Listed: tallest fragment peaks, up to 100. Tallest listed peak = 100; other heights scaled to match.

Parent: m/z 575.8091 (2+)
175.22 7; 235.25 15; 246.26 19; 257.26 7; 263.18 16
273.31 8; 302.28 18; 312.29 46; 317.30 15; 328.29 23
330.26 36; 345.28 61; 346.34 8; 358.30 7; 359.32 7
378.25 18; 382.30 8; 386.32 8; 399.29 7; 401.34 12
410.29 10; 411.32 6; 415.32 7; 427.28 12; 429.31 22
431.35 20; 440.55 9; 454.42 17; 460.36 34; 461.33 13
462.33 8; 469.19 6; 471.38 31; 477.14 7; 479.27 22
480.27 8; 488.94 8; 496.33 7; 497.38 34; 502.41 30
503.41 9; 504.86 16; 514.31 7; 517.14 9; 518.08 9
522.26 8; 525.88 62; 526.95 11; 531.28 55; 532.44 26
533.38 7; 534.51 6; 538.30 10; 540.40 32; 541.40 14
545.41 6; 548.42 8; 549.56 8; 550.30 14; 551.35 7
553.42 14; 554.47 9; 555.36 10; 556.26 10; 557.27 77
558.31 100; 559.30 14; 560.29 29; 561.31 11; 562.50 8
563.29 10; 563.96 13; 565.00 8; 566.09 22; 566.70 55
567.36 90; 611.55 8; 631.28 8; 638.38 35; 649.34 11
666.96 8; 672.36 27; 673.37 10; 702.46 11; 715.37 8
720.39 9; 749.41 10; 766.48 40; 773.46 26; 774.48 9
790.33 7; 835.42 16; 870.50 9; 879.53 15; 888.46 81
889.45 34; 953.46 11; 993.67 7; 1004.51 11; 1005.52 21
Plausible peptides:
- VYDTVAANAVK - 99%
Modified residues: none; Molecular formula: C51H83N13O17; Theoretical neutral mass: 1149.6030 Da; Mass error: +0.6 ppm; Matched intensity: 27%; Bonds covered: 8 of 10; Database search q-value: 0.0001; Organism: Chlamydomonas reinhardtii; Observed mass: 1149.604 Da
Fragment assignments:
235.25  a2
246.26  y2
263.18  b2
317.30  y3
378.25  b3
431.35  y4
479.27  b4
480.27  b4 isotope
502.41  y5
503.41  y5 isotope
560.29  b5-H2O
561.31  b5-H2O isotope
566.70  precursor-H2O 2+
631.28  b6-H2O
649.34  b6
672.36  y7
673.37  y7 isotope
720.39  b7
773.46  y8
774.48  y8 isotope
870.50  y9-H2O
888.46  y9
889.45  y9 isotope
1004.51  b10

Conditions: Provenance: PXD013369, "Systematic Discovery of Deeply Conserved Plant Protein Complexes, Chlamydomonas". Taxon: Chlamydomonas reinhardtii. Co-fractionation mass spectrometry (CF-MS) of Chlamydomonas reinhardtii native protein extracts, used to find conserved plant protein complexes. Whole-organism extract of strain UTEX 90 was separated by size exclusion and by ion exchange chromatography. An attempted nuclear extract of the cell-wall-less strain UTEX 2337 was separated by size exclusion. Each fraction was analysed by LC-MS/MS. Conditions of this sample: run type: fraction series; material: whole cells; fraction: 50. The protease used was trypsin. Fragmentation by CID. Fragment m/z values are accurate only to about 0.5.